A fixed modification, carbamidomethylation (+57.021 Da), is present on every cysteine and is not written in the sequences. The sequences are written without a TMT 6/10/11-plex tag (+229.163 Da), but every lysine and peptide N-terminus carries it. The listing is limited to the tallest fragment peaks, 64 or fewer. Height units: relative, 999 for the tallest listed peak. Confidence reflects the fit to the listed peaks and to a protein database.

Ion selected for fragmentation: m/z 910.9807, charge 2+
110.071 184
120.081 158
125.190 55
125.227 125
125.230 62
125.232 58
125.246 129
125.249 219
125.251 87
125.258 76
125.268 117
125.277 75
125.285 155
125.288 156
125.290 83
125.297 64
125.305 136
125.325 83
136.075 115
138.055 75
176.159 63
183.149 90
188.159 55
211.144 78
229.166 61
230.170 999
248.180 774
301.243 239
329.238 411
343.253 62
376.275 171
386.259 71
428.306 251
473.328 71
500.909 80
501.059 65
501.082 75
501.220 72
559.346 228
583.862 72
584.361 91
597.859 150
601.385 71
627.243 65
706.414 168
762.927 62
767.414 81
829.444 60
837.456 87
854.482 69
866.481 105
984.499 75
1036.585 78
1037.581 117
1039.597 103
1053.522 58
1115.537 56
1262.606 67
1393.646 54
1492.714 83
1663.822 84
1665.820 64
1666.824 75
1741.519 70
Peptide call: VVMFMKPTCSY
ID confidence: confident
Elemental formula: C77[13C]8H135N15[15N]2O20S3
Calculated mass: 1819.9441 Da
Error: +1.5 ppm
Matched intensity: 40%
Taxon: Gadus morhua
Measured neutral mass: 1819.947 Da
Stretches of unproven order: P7-Y11
Peak identities: 120.081 (immonium F) | 136.075 (immonium Y) | 230.170 (tag ion) | 301.243 (a1) | 329.238 (b1) | 428.306 (b2) | 559.346 (b3) | 597.859 (b6^2+) | 627.243 (y5) | 706.414 (b4) | 767.414 (int(MFMK)) | 837.456 (b5) | 984.499 (y6) | 1115.537 (y7) | 1262.606 (y8) | 1393.646 (y9) | 1492.714 (y10)

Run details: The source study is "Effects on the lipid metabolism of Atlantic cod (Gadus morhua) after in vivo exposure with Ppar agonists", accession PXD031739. Sample: Gadus morhua. Recorded for this sample: material: liver. The digesting enzyme was trypsin. Data were collected with HCD fragmentation on Q Exactive.